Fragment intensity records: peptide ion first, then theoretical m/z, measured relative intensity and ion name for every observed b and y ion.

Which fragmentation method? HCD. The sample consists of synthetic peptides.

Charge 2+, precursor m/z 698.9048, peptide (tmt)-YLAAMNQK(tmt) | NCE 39
1. 393.234;100% b1
2. 506.318;56% b2
3. 376.276;49% y1
4. 577.355;49% b3
5. 648.392;40% b4
6. 618.377;26% y3
7. 891.492;22% y6
8. 504.334;21% y2
9. 749.418;19% y4
10. 820.455;19% y5
11. 1004.576;15% y7
12. 779.432;13% b5
13. 893.475;10% b6
14. 1021.534;4% b7

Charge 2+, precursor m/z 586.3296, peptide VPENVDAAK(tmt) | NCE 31
1. 536.795;100% y8 2+
2. 633.377;94% y4
3. 376.276;37% y1
4. 518.350;37% y3
5. 447.313;34% y2
6. 440.214;28% b4
7. 846.488;26% y6
8. 975.531;24% y7
9. 539.282;12% b5
10. 197.128;9% b2
11. 654.309;9% b6
12. 732.445;9% y5

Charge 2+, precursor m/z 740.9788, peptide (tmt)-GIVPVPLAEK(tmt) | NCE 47
1. 400.276;100% b2
2. 287.192;83% b1
3. 499.344;67% b3
4. 786.492;39% y5
5. 376.276;27% y1
6. 576.355;19% y3
7. 505.318;15% y2
8. 695.465;9% b5
9. 596.397;7% b4
10. 689.440;7% y4
11. 982.613;6% y7
12. 885.561;3% y6

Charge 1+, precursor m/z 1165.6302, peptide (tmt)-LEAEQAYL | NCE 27
1. 871.472;100% b6
2. 1034.536;79% b7
3. 800.435;67% b5
4. 672.377;53% b4
5. 472.297;29% b2
6. 543.334;21% b3
7. 343.254;13% b1
8. 494.261;1% y4

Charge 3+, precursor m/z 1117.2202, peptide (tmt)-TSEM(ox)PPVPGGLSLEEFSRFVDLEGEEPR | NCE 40
1. 272.172;100% y2
2. 547.292;68% b3
3. 829.405;48% y7
4. 587.278;26% y5
5. 175.119;25% y1
6. 694.328;18% b4
7. 418.250;17% b2
8. 331.218;16% b1
9. 401.214;9% y3
10. 1182.079;8% y21 2+
11. 944.432;7% y8
12. 1190.569;7% y10
13. 791.381;6% b5
14. 1280.140;6% y23 2+
15. 1328.666;6% y24 2+
16. 987.502;5% b7
17. 716.321;4% y6
18. 855.410;4% y14 2+
19. 1043.500;4% y9
20. 790.889;3% y13 2+
21. 1076.531;2% y18 2+
22. 976.473;1% y16 2+
23. 1133.553;1% y20 2+

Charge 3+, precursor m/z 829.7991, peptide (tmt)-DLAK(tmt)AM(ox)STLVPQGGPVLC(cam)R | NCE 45
1. 983.509;100% y9
2. 345.197;91% b1
3. 175.119;44% y1
4. 479.310;40% b5 2+
5. 529.318;40% b3
6. 458.281;36% b2
7. 758.398;33% y7
8. 443.792;32% b4 2+
9. 448.234;17% y3
10. 644.355;17% y5
11. 596.344;14% b7 2+
12. 1082.578;14% y10
13. 701.376;12% y6
14. 886.456;12% y8
15. 1195.662;12% y11
16. 703.410;11% b9 2+
17. 335.150;10% y2
18. 646.868;10% b8 2+
19. 1296.709;9% y12
20. 552.828;6% b6 2+
21. 957.613;6% b5
22. 492.258;5% y9 2+

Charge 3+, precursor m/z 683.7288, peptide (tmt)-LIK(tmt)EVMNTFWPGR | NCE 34
1. 767.957;100% b9 2+
2. 471.823;84% b4 2+
3. 521.357;81% b5 2+
4. 694.423;75% b8 2+
5. 586.878;59% b6 2+
6. 329.193;56% y3
7. 175.119;51% y1
8. 643.899;49% b7 2+
9. 860.997;46% b10 2+
10. 343.254;35% b1
11. 853.966;32% y12 2+
12. 797.424;27% y11 2+
13. 1008.472;27% y8
14. 515.273;23% y4
15. 407.302;20% b3 2+
16. 662.341;20% y5
17. 877.432;20% y7
18. 456.338;14% b2
19. 763.389;14% y6
20. 938.034;14% b12 2+
21. 1107.540;13% y9
22. 1236.583;6% y10
23. 232.140;4% y2

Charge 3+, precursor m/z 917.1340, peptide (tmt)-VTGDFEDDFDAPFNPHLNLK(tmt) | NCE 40
1. 602.335;100% b4
2. 716.487;75% y4
3. 603.403;72% y3
4. 376.276;56% y1
5. 1108.500;47% b8
6. 749.403;41% b5
7. 329.239;39% b1
8. 489.360;35% y2
9. 1370.595;32% b10
10. 950.598;31% y6
11. 878.446;26% b6
12. 993.473;26% b7
13. 427.276;21% y5 2+
14. 853.546;20% y5
15. 430.286;18% b2
16. 1441.632;12% b11
17. 475.803;10% y6 2+
18. 487.308;10% b3
19. 1255.568;4% b9
20. 654.885;2% y9 2+
21. 1064.641;2% y7
22. 1308.763;2% y9
23. 1211.710;1% y8